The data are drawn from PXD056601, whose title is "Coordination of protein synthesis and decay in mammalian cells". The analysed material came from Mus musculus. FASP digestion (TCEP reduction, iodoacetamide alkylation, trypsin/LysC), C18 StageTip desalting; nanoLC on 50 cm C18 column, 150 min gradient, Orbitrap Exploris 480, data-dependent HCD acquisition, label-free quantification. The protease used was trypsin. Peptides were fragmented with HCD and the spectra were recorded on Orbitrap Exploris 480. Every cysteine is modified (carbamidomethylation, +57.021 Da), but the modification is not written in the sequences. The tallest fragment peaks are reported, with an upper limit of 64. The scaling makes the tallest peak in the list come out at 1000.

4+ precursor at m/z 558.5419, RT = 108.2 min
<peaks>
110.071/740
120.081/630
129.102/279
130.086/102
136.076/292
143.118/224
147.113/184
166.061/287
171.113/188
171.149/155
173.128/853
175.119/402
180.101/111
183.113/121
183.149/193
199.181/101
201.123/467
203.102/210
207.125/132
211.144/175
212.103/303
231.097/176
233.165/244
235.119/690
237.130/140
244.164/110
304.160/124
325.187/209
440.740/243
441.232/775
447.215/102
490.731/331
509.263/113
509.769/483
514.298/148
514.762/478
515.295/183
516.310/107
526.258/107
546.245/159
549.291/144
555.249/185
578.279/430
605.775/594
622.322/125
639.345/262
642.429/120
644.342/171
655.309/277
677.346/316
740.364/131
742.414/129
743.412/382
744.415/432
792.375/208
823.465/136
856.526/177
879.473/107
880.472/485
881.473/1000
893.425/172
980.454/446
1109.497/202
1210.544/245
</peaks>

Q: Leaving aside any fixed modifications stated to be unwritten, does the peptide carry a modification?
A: None to report.

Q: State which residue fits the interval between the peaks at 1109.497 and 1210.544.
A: For a gap of 101.047, the match is threonine (T), with residue mass 101.048.

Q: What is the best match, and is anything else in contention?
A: SLNPNLLAVVTESTDVHHER
Posterior probability: 99%
Alternative assignments: -

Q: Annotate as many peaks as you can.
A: y1 = 175.119, y2 = 304.160, y4 = 578.279, y5 = 677.346, y6 = 792.375, y7 = 893.425, y7²⁺ = 447.215, y8 = 980.454, y8²⁺ = 490.731, y9 = 1109.497, y9²⁺ = 555.249, y10 = 1210.544, y10²⁺ = 605.775, y11²⁺ = 655.309, y13²⁺ = 740.364, b2 = 201.123, b5 = 526.258, b6 = 639.345, b8 = 823.465, y9-H2O²⁺ = 546.245, b2-H2O = 183.113, b6-NH3 = 622.322, a2 = 173.128, internal LNP = 325.187, immonium H = 110.071

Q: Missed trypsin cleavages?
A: None were missed.